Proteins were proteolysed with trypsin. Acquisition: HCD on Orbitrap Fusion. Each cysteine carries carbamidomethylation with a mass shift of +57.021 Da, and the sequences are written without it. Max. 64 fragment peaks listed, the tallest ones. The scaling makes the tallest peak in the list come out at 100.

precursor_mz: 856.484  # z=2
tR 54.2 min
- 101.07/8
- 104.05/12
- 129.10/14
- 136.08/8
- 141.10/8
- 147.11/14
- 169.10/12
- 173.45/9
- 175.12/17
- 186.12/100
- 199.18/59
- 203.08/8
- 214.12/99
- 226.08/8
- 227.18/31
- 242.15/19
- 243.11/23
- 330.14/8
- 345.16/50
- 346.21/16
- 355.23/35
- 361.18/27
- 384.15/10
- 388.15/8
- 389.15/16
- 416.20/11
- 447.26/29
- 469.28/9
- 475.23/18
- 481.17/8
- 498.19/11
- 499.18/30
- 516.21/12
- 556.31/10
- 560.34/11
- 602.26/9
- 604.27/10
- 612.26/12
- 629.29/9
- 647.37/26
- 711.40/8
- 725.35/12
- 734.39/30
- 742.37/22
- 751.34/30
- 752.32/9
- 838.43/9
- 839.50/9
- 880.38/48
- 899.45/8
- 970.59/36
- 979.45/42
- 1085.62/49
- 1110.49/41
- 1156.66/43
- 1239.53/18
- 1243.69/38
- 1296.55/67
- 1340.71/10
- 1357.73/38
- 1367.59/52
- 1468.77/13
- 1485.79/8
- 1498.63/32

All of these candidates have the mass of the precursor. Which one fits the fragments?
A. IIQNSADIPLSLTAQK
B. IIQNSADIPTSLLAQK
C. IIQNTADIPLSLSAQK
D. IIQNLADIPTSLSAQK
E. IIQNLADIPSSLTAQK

Choose A, IIQNSADIPLSLTAQK.

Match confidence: very high, 99%
Interpreted peaks: 199.18 = a2, 1085.62 = y10, 1156.66 = y11, 1357.73 = y13, 1243.69 = y12, 970.59 = y9, 355.23 = b3, 227.18 = b2, 734.39 = y14-H2O²⁺, 447.26 = y4, 647.37 = y6, 742.37 = b7, 346.21 = y3, 129.10 = y1-H2O, 147.11 = y1, 1468.77 = y14-NH3, 725.35 = b7-NH3, 560.34 = y5, 556.31 = b5, 1340.71 = y13-NH3, 469.28 = b4, 838.43 = b8-NH3, 839.50 = y8-H2O, 1485.79 = y14, 101.07 = Q immonium, 388.15 = internal-NSAD, 330.14 = internal-QNS